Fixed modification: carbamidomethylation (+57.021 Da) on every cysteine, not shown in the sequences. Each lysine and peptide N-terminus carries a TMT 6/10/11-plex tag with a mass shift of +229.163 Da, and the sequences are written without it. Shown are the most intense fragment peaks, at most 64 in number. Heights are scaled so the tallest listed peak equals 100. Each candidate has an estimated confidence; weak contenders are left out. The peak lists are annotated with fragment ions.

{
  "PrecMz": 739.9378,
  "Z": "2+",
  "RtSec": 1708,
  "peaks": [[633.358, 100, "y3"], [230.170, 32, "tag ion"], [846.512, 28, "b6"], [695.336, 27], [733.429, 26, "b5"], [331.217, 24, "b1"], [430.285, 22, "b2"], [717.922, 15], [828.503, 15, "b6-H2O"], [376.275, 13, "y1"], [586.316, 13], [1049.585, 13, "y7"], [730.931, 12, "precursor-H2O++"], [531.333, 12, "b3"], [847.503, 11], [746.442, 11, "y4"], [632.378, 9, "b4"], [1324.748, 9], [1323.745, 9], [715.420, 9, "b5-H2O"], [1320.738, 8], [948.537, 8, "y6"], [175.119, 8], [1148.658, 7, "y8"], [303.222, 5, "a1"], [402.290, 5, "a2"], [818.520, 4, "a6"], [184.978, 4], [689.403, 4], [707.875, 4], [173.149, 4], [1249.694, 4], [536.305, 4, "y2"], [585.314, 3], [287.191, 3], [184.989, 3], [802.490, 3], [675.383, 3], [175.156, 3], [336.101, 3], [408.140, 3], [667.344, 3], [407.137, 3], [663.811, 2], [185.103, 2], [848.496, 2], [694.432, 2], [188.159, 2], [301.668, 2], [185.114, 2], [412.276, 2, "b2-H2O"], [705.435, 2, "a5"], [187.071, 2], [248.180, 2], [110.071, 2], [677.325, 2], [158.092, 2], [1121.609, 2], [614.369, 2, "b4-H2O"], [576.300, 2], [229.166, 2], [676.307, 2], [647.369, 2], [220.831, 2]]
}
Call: TVTTTIPCK
Conf.: firm, 99%
Lower-ranked matches: none
Modifications: only the fixed ones | Calculated mass: 1477.8580 Da | Bonds covered: 8 of 8 | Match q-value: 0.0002 | Source protein: Uncharacterized protein (DQK91_07125, A0A6P1ZMK2) | Residues: 10-18

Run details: Species sampled: Oceanidesulfovibrio marinus. Sample conditions: run type: fraction series; strain: CS1; material: cells. The sample was digested using trypsin. Peptides were fragmented with HCD and the spectra were recorded on Q Exactive Plus.